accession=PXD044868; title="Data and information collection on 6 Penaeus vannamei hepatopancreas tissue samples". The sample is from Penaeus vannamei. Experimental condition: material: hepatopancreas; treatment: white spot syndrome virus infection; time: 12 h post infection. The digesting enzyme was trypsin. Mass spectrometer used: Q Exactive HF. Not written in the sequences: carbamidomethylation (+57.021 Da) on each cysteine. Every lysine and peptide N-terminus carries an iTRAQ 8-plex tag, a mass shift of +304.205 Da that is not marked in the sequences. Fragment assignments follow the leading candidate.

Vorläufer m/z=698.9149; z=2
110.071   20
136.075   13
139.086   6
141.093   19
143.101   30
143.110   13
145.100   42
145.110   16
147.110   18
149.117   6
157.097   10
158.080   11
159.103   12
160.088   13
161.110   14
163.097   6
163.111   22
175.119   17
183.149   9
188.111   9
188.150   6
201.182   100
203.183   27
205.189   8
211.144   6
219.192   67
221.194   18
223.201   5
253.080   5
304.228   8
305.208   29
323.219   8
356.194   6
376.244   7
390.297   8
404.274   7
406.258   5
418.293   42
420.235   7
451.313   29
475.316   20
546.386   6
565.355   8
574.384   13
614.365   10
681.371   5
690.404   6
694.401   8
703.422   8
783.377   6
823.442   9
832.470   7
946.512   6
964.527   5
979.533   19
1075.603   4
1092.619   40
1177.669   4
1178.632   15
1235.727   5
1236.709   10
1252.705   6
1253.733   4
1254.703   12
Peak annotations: a1 at 390.30, b1 at 418.29, y1 at 451.31, b2 at 475.32, a3 at 546.39, y2 at 565.36, b3 at 574.38, precursor-NH3^2 at 690.40, y3 at 694.40, b4 at 703.42, y4 at 823.44, b5 at 832.47, b6 at 946.51, y6 at 979.53
Likeliest peptide: LGVEENK (very high, 99%)
Formula: C47[13C]14H105N15[15N]2O19
Calculated monoisotopic mass: 1395.8183 Da
Mass error: -2.2 ppm
Backbone bonds with an ion: 6 of 6
Taxon: Penaeus vannamei
Measured neutral mass: 1395.815 Da